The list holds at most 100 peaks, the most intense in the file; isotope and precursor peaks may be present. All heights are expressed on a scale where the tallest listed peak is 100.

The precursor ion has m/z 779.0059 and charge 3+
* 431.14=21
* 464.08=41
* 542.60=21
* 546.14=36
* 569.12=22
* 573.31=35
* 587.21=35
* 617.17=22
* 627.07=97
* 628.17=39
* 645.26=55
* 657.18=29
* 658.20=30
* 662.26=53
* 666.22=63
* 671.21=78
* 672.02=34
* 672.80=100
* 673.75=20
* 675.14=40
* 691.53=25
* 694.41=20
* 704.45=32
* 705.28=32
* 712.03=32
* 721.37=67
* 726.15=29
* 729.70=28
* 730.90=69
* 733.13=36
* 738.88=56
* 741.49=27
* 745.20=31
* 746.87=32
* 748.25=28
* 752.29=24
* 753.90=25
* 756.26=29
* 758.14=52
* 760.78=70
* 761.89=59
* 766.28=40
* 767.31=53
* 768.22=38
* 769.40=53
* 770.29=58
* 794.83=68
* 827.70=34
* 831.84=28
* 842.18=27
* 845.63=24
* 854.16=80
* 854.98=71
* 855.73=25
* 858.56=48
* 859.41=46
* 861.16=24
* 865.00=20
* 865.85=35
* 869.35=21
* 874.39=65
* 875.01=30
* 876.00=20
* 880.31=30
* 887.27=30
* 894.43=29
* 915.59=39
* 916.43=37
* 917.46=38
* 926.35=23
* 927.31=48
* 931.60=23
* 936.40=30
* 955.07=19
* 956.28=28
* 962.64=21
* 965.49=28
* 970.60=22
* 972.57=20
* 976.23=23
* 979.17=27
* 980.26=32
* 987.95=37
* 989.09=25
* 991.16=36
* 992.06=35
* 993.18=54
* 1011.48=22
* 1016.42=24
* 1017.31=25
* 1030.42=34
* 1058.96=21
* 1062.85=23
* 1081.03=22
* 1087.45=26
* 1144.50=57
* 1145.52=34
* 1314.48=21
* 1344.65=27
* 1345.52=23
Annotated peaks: 627.07: y4, 794.83: y12++, 721.37: y11++, 464.08: y3, 628.17: y4 isotope, 587.21: b6, 936.40: b16++, 875.01: y13++, 894.43: b8, 726.15: y5, 956.28: y7, 1017.31: y16++, 1016.42: b17++, 617.17: b11-H2O++, 569.12: b6-H2O, 1081.03: b18++, 542.60: y8++
Plausible peptides:
  TSLADVC(cam)FVEEQN(deam)N(deam)VYC(cam)ER: 25%
  TSLADVC(cam)FVEEQ(deam)N(deam)NVYC(cam)ER: 20%
  TSLADVC(cam)FVEEQN(deam)NVYC(cam)ER at M+1: 20%
  TSLADVC(cam)FVEEQNN(deam)VYC(cam)ER at M+1: 10%
Neutral mass: 2333.996 Da

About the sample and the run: The protease used was trypsin. The fragmentation method was CID. Fragment masses are of low resolution, good to about 0.5 m/z.